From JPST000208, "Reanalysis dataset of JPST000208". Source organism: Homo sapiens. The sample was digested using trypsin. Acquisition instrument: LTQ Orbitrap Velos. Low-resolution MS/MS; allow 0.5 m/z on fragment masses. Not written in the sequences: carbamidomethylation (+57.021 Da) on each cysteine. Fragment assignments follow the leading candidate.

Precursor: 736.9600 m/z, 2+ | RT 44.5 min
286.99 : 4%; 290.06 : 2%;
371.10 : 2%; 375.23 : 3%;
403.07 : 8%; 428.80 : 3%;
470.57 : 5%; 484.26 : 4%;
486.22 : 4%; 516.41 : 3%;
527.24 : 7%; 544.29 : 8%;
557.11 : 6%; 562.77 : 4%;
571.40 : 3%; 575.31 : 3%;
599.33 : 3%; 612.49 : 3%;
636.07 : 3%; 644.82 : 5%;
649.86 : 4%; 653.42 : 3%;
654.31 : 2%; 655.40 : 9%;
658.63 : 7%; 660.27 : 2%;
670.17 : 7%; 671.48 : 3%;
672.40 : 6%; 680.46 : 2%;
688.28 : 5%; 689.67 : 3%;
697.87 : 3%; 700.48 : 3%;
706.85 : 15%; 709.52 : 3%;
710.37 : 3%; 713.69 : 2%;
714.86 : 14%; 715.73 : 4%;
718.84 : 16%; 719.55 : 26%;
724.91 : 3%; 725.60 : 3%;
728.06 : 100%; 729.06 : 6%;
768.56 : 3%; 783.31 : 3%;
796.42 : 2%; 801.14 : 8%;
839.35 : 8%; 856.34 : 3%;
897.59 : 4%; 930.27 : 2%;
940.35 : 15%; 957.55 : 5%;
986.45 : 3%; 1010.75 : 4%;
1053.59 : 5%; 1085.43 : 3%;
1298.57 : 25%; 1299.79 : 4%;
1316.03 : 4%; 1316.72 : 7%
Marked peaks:
y5	544.29
y6	672.40
y8	856.34
y9	957.55
b4	403.07
b5	516.41
b7	688.28
b8	801.14
b10	986.45
b11	1085.43
b13	1298.57
y3-NH3	371.10
y6-NH3	655.40
y8-NH3	839.35
y9-NH3	940.35
y10-NH3	1053.59
b6-H2O	599.33
b8-H2O	783.31
a4	375.23
parent-H2O²⁺	728.06
Peptide call: IAFAITAIKGVGRR (almost certain, 99%)
Mods: none; Elemental formula: C67H117N21O16; Calculated monoisotopic mass: 1471.8987 Da; Precursor mass error: +4.6 ppm; Matched intensity: 51%; Cleavages seen: 9 of 13; From protein: Small ribosomal subunit protein uS13 (RPS18, P62269); Location: 26-39; Precursor neutral mass: 1471.905 Da